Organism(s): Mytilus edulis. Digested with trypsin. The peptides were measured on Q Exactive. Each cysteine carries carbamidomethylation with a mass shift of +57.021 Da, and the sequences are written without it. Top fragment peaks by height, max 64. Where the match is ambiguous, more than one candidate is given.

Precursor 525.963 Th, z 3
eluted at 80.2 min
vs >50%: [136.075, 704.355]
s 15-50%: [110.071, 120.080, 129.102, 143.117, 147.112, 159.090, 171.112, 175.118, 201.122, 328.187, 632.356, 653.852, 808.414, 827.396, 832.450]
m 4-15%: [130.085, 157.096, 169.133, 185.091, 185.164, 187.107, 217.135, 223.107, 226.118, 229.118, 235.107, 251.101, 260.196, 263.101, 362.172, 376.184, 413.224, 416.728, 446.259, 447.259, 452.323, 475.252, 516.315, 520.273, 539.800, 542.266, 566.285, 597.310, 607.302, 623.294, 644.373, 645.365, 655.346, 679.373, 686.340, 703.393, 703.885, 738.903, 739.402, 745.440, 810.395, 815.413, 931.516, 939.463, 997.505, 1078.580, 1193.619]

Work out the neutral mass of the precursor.
1574.867 Da, where the mass equals 3 times (m/z − 1.00728).

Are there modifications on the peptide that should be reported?
No, nothing to report.

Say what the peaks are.
y1 +K (147.112), y5 (520.273), y6 +S (607.302), y7 +P (704.355), y8 +K (832.450), y8^2+ (416.728), y9 +V (931.516), y10 +F (1078.580), y10^2+ (539.800), y11 +D (1193.619), y11^2+ (597.310), y12^2+ +L (653.852), y13^2+ +V (703.393), y14^2+ +A (738.903), b2 +VA (171.112), b6 (645.365), y1-H2O (129.102), y1-NH3 (130.085), y7-H2O (686.340), y8-NH3 (815.413), a2 (143.117), int. PS-CO (157.096), int. PS (185.091), int. LD-CO (201.122), int. LD (229.118), int. DF-CO (235.107), int. DF (263.101), int. VLD (328.187), int. DFV (362.172), int. LDF (376.184), int. VLDF (475.252), imm. F (120.080), y14^2+ isotope (739.402)

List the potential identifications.
VAVLDFVKPSSQGTK (0.99)

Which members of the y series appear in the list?
y1, y5, y6, y7, y8, y9, y10, y11, y12, y13 and y14.

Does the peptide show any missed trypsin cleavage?
None were missed.

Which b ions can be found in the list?
b2 and b6.